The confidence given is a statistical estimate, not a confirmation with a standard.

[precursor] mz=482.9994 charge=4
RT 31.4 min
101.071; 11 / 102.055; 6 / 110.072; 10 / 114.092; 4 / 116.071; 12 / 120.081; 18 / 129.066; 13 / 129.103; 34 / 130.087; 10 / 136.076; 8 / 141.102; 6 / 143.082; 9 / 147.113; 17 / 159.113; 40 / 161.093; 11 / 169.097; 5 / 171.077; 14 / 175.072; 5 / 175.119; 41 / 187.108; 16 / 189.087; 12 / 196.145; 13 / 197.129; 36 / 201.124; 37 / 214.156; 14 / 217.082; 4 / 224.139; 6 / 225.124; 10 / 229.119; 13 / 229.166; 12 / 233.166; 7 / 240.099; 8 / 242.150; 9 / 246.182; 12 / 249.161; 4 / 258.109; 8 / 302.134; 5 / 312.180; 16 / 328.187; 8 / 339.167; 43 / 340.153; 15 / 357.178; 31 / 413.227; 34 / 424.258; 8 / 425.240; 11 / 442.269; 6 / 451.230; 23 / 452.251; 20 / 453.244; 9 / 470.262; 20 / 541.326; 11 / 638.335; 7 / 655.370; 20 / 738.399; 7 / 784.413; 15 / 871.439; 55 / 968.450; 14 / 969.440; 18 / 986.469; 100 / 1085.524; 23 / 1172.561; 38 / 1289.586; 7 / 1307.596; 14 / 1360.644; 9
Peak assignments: 101.071 -> a1+, 102.055 -> E immonium, 110.072 -> H immonium, 159.113 -> internal VS-CO, 161.093 -> internal ST-CO, 169.097 -> internal VS-H2O, 171.077 -> internal ST-H2O, 175.119 -> y1+, 187.108 -> internal VS, 189.087 -> internal ST, 201.124 -> internal ID-CO, 214.156 -> a2+, 217.082 -> internal SE, 224.139 -> b2-H2O+, 225.124 -> b2-NH3+, 229.119 -> internal ID, 242.150 -> b2+, 302.134 -> internal SVD, 312.180 -> y2+, 328.187 -> y5++, 339.167 -> b3-H2O+, 340.153 -> b3-NH3+, 357.178 -> b3+, 413.227 -> y3+, 442.269 -> a4+, 452.251 -> b4-H2O+, 470.262 -> b4+, 541.326 -> y4+, 638.335 -> y5-NH3+, 655.370 -> y5+, 784.413 -> y6+, 871.439 -> y7+, 968.450 -> y8-H2O+, 969.440 -> y8-NH3+, 986.469 -> y8+, 1085.524 -> y9+, 1172.561 -> y10+, 1360.644 -> y12+
What it could be:
#1 QIDIVSTSVDSENKTHR	firm
Modified residues: none | Monoisotopic mass: 1927.9599 Da | Precursor mass error: +4.4 ppm | From protein: Protein-export membrane protein SecF (secF, A0A0B7GZZ2) | Measured neutral mass: 1927.968 Da

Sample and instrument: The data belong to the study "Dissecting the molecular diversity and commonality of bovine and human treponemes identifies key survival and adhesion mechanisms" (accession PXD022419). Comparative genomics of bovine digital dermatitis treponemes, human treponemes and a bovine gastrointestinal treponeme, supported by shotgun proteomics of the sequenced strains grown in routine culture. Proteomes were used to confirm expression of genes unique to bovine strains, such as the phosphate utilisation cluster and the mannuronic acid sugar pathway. Recorded for this sample: material: cell pellet. Proteolysis was carried out with trypsin. Analysis was carried out on Q Exactive.